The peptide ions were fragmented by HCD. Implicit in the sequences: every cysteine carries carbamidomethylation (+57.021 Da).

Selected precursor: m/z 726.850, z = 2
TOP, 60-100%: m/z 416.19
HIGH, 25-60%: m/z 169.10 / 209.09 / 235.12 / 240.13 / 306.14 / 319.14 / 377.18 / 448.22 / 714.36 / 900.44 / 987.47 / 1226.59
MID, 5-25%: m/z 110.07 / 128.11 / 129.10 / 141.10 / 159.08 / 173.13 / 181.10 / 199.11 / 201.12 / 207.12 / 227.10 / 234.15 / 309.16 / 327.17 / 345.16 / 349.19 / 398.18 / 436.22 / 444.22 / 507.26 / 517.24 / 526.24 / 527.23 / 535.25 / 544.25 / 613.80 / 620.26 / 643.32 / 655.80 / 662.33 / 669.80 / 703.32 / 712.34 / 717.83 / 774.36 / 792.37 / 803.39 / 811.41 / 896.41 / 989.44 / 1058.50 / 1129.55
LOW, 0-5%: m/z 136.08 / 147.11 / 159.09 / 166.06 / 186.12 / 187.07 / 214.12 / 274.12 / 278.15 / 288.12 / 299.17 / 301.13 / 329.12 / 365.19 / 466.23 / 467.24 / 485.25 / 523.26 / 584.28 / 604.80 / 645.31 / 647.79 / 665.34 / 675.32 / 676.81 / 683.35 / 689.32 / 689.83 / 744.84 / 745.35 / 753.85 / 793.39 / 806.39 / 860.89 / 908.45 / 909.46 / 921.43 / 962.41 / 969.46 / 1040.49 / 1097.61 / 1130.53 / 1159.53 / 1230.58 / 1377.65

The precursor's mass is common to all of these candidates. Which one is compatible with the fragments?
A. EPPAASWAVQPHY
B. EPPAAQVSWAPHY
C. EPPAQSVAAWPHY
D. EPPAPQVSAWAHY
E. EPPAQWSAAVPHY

A = EPPAASWAVQPHY. The b and y ions that match come to 14 for A, 10 for B, 8 for C, 7 for D and 8 for E.

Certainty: firm, 99%
Assignments: 110.07 imm. H; 136.08 imm. Y; 141.10 int PA-CO; 159.08 int AS; 159.09 imm. W; 169.10 int PA; 199.11 a2+; 207.12 int PH-CO; 209.09 b2-H2O+; 227.10 b2+; 235.12 int PH; 240.13 int PAA; 274.12 int SW; 299.17 int AVQ; 301.13 y2-H2O+; 306.14 b3-H2O+; 319.14 y2+; 327.17 int PAAS; 345.16 int ASW; 377.18 b4-H2O+; 398.18 y3-H2O+; 416.19 y3+; 444.22 int SWAV; 448.22 b5-H2O+; 466.23 b5+; 485.25 int WAVQ; 526.24 y4-H2O+; 527.23 y4-NH3+; 535.25 b6-H2O+; 544.25 y4+; 584.28 int PAASWA; 604.80 y11-H2O++; 613.80 y11++; 643.32 y5+; 662.33 y12++; 714.36 y6+; 792.37 b8-H2O+; 900.44 y7+; 969.46 y8-H2O+; 987.47 y8+; 1040.49 y9-H2O+; 1058.50 y9+; 1129.55 y10+; 1226.59 y11+